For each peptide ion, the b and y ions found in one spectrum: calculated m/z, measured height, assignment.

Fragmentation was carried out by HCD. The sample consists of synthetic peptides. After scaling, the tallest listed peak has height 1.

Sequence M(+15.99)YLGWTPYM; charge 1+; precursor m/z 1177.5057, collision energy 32
311.1060  0.937 "b(2)"; 313.1216  0.270 "y(2)";
410.1744  0.757 "y(3)"; 424.1901  1.000 "b(3)";
481.2115  0.222 "b(4)"; 511.2221  0.155 "y(4)";
768.3385  0.144 "b(6)"

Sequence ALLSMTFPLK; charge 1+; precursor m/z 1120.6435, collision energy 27
147.1128  0.063 "y(1)"; 357.2496  1.000 "y(3)";
504.3181  0.427 "y(4)"; 605.3657  0.240 "y(5)";
617.3327  0.133 "b(6)"; 736.4062  0.141 "y(6)";
764.4011  0.195 "b(7)"; 823.4382  0.151 "y(7)";
936.5223  0.101 "y(8)"; 974.5380  0.071 "b(9)"

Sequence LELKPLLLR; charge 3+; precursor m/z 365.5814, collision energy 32
175.1190  0.125 "y(1)"; 201.1472  0.001 "y(3)++";
243.1339  0.060 "b(2)"; 288.2030  0.080 "y(2)";
291.1865  0.001 "b(5)++"; 306.2156  0.086 "y(5)++";
356.2180  0.002 "b(3)"; 370.2631  0.044 "y(6)++";
401.2871  0.130 "y(3)"; 426.8051  0.001 "y(7)++";
484.3130  0.002 "b(4)"; 491.3264  0.004 "y(8)++";
514.3712  0.099 "y(4)"; 581.3657  0.006 "b(5)";
611.4239  1.000 "y(5)"; 694.4498  0.003 "b(6)";
739.5189  0.060 "y(6)"; 807.5339  0.001 "b(7)";
852.6029  0.002 "y(7)"

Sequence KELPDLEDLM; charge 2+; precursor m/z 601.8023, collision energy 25
150.0583  1.000 "y(1)"; 258.1448  0.034 "b(2)";
263.1424  0.273 "y(2)"; 348.7000  0.012 "b(6)++";
371.2289  0.660 "b(3)"; 378.1693  0.080 "y(3)";
413.2213  0.061 "b(7)++"; 468.2816  0.028 "b(4)";
470.7347  0.379 "b(8)++"; 507.2119  0.070 "y(4)";
527.2768  0.200 "b(9)++"; 583.3086  0.082 "b(5)";
620.2960  0.019 "y(5)"; 696.3926  0.191 "b(6)";
735.3229  0.008 "y(6)"; 825.4352  0.209 "b(7)";
832.3757  0.300 "y(7)"; 940.4622  0.989 "b(8)";
945.4598  0.026 "y(8)"; 1053.5463  0.688 "b(9)"

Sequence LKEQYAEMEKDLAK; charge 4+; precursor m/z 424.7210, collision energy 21
147.1128  0.056 "y(1)"; 218.1499  0.026 "y(2)";
242.1863  0.026 "b(2)"; 250.1474  0.017 "b(4)++";
287.6816  0.023 "y(5)++"; 331.2340  0.044 "y(3)";
331.6790  0.044 "b(5)++"; 345.5111  0.029 "y(9)+++";
352.2029  0.006 "y(6)++"; 367.1976  0.022 "b(6)++";
371.2289  0.011 "b(3)"; 399.8655  0.045 "y(10)+++";
417.7231  0.170 "y(7)++"; 431.7189  0.015 "b(7)++";
446.2609  0.033 "y(4)"; 455.8834  0.010 "b(11)+++";
482.2444  0.279 "y(8)++"; 485.5659  0.017 "y(12)+++";
499.2875  0.050 "b(4)"; 517.7630  0.509 "y(9)++";
528.2642  1.000 "y(13)+++"; 574.3559  0.027 "y(5)";
599.2946  0.189 "y(10)++"; 662.3508  0.034 "b(5)";
683.3214  0.033 "b(11)++"; 703.3985  0.040 "y(6)";
727.8452  0.024 "y(12)++"; 733.3879  0.013 "b(6)";
739.8634  0.035 "b(12)++"; 834.4390  0.022 "y(7)";
862.4305  0.011 "b(7)"

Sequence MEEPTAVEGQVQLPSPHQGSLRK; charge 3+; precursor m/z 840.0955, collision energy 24
147.1128  0.039 "y(1)"; 261.0904  0.455 "b(2)";
390.1329  0.374 "b(3)"; 461.7645  0.026 "y(8)++";
553.8069  0.135 "y(10)++"; 610.3489  0.055 "y(11)++";
659.2705  0.070 "b(6)"; 674.3782  0.031 "y(12)++";
723.9124  0.040 "y(13)++"; 758.3389  0.104 "b(7)";
787.9417  0.041 "y(14)++"; 816.4525  0.261 "y(15)++";
880.9738  0.521 "y(16)++"; 887.3815  0.042 "b(8)";
922.5217  0.039 "y(8)"; 930.5079  0.401 "y(17)++";
944.4030  0.021 "b(9)"; 966.0265  0.155 "y(18)++";
1016.5504  0.116 "y(19)++"; 1065.0768  1.000 "y(20)++";
1072.4615  0.026 "b(10)"; 1106.6066  0.105 "y(10)";
1129.5980  0.274 "y(21)++"; 1194.1193  0.096 "y(22)++"

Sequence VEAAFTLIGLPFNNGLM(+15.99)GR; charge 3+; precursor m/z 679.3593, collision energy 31
175.1190  0.079 "y(1)"; 229.1183  0.262 "b(2)";
232.1404  0.068 "y(2)"; 300.1554  0.154 "b(3)";
371.1925  0.028 "b(4)"; 379.1758  0.068 "y(3)";
511.2478  1.000 "y(9)++"; 549.2814  0.138 "y(5)";
619.3086  0.029 "b(6)"; 663.3243  0.119 "y(6)";
732.3926  0.176 "b(7)"; 777.3672  0.291 "y(7)";
845.4767  0.038 "b(8)"; 902.4982  0.155 "b(9)";
924.4356  0.163 "y(8)"; 1021.4884  0.901 "y(9)";
1191.5939  0.149 "y(11)"

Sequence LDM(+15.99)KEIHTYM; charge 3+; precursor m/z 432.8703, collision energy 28
150.0583  1.000 "y(1)"; 229.1183  0.312 "b(2)";
313.1216  0.246 "y(2)"; 317.1493  0.030 "b(5)++";
376.1537  0.063 "b(3)"; 442.2207  0.319 "b(7)++";
492.7446  0.514 "b(8)++"; 504.2487  0.148 "b(4)";
534.7463  0.172 "y(8)++"; 574.2762  0.099 "b(9)++";
592.2598  0.228 "y(9)++"; 633.2913  0.116 "b(5)";
664.3123  0.054 "y(5)"; 746.3753  0.059 "b(6)";
793.3549  0.066 "y(6)"; 883.4342  0.029 "b(7)";
921.4499  0.091 "y(7)"; 984.4819  0.023 "b(8)"

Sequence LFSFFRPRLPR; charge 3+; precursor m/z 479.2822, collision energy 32
175.1190  0.095 "y(1)"; 261.1598  0.113 "b(2)";
272.1717  0.042 "y(2)"; 319.7085  0.052 "y(5)++";
348.1918  0.026 "b(3)"; 385.2558  0.019 "y(3)";
397.7590  0.021 "y(6)++"; 471.2932  0.048 "y(7)++";
526.2954  0.014 "b(8)++"; 544.8275  0.126 "y(8)++";
588.3434  1.000 "y(9)++"; 631.3638  0.023 "b(10)++";
638.4097  0.034 "y(5)"; 661.8777  0.729 "y(10)++"

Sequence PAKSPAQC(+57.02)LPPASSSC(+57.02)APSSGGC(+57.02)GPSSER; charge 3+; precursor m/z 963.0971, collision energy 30
169.0972  0.070 "b(2)"; 175.1190  0.105 "y(1)";
297.1921  0.094 "b(3)"; 384.2242  0.086 "b(4)";
525.7737  0.052 "b(10)++"; 575.2784  0.070 "y(5)";
589.2488  0.715 "y(12)++"; 624.7673  0.084 "y(13)++";
632.2998  0.112 "y(6)"; 653.3347  0.066 "b(13)++";
680.3726  0.063 "b(7)"; 792.3305  0.078 "y(7)";
820.3820  0.063 "b(16)++"; 840.4033  0.062 "b(8)";
849.3519  0.053 "y(8)"; 855.9005  0.081 "b(17)++";
906.3734  0.254 "y(9)"; 919.3756  0.115 "y(19)++";
953.4873  0.608 "b(9)"; 967.9020  0.992 "y(20)++";
993.4055  0.185 "y(10)"; 1050.5400  0.057 "b(10)";
1080.4375  0.124 "y(11)"; 1177.4902  1.000 "y(12)";
1248.5273  0.141 "y(13)"; 1392.6940  0.067 "b(14)";
1710.7938  0.062 "b(17)"

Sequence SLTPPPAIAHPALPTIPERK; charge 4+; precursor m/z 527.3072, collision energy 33
147.1128  0.071 "y(1)"; 201.1234  0.075 "b(2)";
265.1583  0.326 "y(4)++"; 302.1711  0.026 "b(3)";
303.2139  0.042 "y(2)"; 399.2238  0.221 "b(4)";
420.7505  0.078 "y(7)++"; 432.2565  0.037 "y(3)";
493.2769  0.027 "b(10)++"; 496.2766  0.025 "b(5)";
529.3093  1.000 "y(4)"; 561.3375  0.059 "y(10)++";
570.0016  0.080 "y(16)+++"; 577.3218  0.073 "b(12)++";
633.8639  0.273 "b(13)++"; 642.3933  0.073 "y(5)";
664.3665  0.032 "b(7)"; 732.9141  0.036 "b(15)++";
743.4410  0.052 "y(6)"; 805.9725  0.083 "y(15)++";
840.4938  0.138 "y(7)"; 854.4988  0.089 "y(16)++";
985.5466  0.027 "b(10)"; 1121.6677  0.027 "y(10)"

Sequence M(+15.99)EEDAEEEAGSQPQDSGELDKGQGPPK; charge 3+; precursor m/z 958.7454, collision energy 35
147.1128  0.163 "y(1)"; 244.1656  0.344 "y(2)";
277.0853  0.284 "b(2)"; 341.2183  0.952 "y(3)";
398.2398  0.815 "y(4)"; 406.1279  0.127 "b(3)";
583.3198  0.676 "y(6)"; 606.8146  0.237 "y(12)++";
711.4148  0.794 "y(7)"; 728.3574  0.125 "y(14)++";
776.8837  1.000 "y(15)++"; 826.4418  0.414 "y(8)";
884.4290  0.234 "y(17)++"; 939.5258  0.372 "y(9)";
1125.5898  0.323 "y(11)"; 1212.6219  0.529 "y(12)";
1327.6488  0.361 "y(13)"; 1552.7601  0.317 "y(15)"

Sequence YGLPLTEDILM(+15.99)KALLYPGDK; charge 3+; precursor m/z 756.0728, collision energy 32
147.1128  0.126 "y(1)"; 221.0921  0.568 "b(2)";
334.1761  0.151 "b(3)"; 416.2140  0.775 "y(4)";
431.2289  0.034 "b(4)"; 502.7924  0.041 "y(9)++";
576.3101  0.039 "y(10)++"; 579.2773  0.305 "y(5)";
645.3607  0.778 "b(6)"; 689.3942  0.072 "y(12)++";
692.3614  0.155 "y(6)"; 746.9077  0.109 "y(13)++";
805.4454  0.162 "y(7)"; 811.4289  0.076 "y(14)++";
861.9528  0.487 "y(15)++"; 876.4825  0.141 "y(8)";
918.4948  0.255 "y(16)++"; 967.0212  1.000 "y(17)++";
1004.5775  0.065 "y(9)"; 1023.5632  0.076 "y(18)++";
1052.0740  0.068 "y(19)++"; 1151.6129  0.100 "y(10)";
1264.6970  0.070 "y(11)"